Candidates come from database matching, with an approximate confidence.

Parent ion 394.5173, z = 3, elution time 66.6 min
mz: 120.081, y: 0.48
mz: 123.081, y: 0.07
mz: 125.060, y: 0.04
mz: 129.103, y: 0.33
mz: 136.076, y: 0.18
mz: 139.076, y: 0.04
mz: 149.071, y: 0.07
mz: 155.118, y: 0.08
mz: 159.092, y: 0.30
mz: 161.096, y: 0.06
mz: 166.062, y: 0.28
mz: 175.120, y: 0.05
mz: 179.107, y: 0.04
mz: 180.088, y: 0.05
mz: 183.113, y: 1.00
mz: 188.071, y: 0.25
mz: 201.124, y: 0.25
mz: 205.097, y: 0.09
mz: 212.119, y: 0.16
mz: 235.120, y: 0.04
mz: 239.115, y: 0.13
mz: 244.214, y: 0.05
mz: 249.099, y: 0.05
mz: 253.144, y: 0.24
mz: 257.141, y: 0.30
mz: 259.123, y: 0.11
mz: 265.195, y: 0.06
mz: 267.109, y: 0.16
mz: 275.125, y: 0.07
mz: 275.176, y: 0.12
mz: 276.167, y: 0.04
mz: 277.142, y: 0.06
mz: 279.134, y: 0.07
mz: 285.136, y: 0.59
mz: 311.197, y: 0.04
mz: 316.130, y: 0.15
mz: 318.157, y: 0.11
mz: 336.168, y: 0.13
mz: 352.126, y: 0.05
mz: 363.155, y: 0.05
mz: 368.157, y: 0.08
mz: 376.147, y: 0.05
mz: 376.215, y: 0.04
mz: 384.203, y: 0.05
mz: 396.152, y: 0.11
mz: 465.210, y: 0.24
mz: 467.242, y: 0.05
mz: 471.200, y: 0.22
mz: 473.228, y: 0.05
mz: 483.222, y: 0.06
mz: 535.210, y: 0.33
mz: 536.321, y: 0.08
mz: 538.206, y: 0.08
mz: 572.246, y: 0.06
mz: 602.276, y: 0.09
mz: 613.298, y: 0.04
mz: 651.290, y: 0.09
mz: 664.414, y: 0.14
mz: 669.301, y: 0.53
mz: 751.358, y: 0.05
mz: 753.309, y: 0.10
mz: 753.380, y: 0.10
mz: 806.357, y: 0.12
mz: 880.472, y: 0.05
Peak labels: 205.10 [y(1)]; 471.20 [y(3)]; 572.25 [y(4)]; 669.30 [y(5)]; 806.36 [y(6)]; 316.13 [y(2)-H2O]; 651.29 [y(5)-H2O]; 201.12 [a(2)]; 318.16 [internal HPT-H2O]; 336.17 [internal HPT]; 368.16 [internal THE]; 384.20 [internal VFH]; 465.21 [internal PTHE]; 473.23 [internal HPTH]; 120.08 [imm F]; 159.09 [imm W]
Top candidate: EVFHPTHEW
Probability correct: 0.99
Modified residues: none | Calculated monoisotopic mass: 1180.5302 Da | Precursor mass error: -0.1 ppm | Cleavages seen: 5 of 8 | Protein: Nucleotide exchange factor SIL1 (SIL1, Q9H173) | Protein positions: 68-76 | Organism: Homo sapiens | Measured neutral mass: 1180.530 Da

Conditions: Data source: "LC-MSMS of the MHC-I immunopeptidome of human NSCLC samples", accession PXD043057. The specimen is from Homo sapiens. Conditions of this sample: material: lung tumor tissue; clinical group: non-small cell lung carcinoma; extract: MHC class I immunoprecipitation (W6/32), eluted peptides. Digestion protocol: none (no protease). Data were collected on orbitrap.